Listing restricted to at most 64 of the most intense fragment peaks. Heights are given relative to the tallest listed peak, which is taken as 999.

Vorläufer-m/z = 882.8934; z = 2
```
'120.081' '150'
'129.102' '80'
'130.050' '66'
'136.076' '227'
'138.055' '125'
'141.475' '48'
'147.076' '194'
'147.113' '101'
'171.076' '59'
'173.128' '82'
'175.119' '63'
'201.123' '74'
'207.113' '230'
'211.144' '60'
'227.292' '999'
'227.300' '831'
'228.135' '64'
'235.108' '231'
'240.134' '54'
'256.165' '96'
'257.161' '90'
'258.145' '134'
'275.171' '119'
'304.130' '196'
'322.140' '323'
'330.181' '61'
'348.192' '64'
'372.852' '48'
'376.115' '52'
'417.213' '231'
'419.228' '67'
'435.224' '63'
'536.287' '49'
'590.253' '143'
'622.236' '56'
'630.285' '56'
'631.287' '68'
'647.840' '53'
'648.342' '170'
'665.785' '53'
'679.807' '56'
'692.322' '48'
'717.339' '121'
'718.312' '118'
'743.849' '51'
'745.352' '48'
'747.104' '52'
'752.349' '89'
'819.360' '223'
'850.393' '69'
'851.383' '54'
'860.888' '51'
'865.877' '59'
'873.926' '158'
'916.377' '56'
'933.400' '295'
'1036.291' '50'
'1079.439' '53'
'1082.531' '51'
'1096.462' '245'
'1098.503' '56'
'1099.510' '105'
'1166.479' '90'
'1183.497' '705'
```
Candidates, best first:
1. AYSLFSYNTQGRDNE (confidence 99%)
Modifications: none
Calculated mass: 1763.7751 Da
Mass error: -1.6 ppm
Intensity explained: 46%
From protein: Serum amyloid P-component (APCS, P02743)
Protein positions: 65-79
Protein's organism: Homo sapiens
Neutral mass: 1763.772 Da
Termini: one end was not made by the enzyme
Order not fixed by the main ion series: A1-Y2, G11-D13, N14-E15
Interpreted peaks: Imm-F 120.081, y1-H2O 130.050, Imm-Y 136.076, int SL-CO 173.128, int SL 201.123, a2 207.113, b2 235.108, b3-H2O 304.130, b3 322.140, int SLF-H2O 330.181, int SLF 348.192, b4-H2O 417.213, b4 435.224, y5 590.253, y11^2 665.785, y6 718.312, b13^2 752.349, y7 819.360, y8-NH3 916.377, y8 933.400, y9-NH3 1079.439, y9 1096.462, y10-NH3 1166.479, y10 1183.497

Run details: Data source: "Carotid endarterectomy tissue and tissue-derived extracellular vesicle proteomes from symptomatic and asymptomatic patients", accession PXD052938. Sample source (organism): Homo sapiens. Carotid endarterectomy specimens from symptomatic and asymptomatic patients were dissected into the maximally diseased plaque zone and adjacent marginal zones. Extracellular vesicles were isolated from each region and profiled by label-free proteomics alongside a subset of intact tissues. The aim is to see how the plaque vesicle proteome differs by symptom status and tissue region. The proteins underwent trypsin digestion. Peptides were fragmented with HCD and the spectra were recorded on Orbitrap Exploris 480.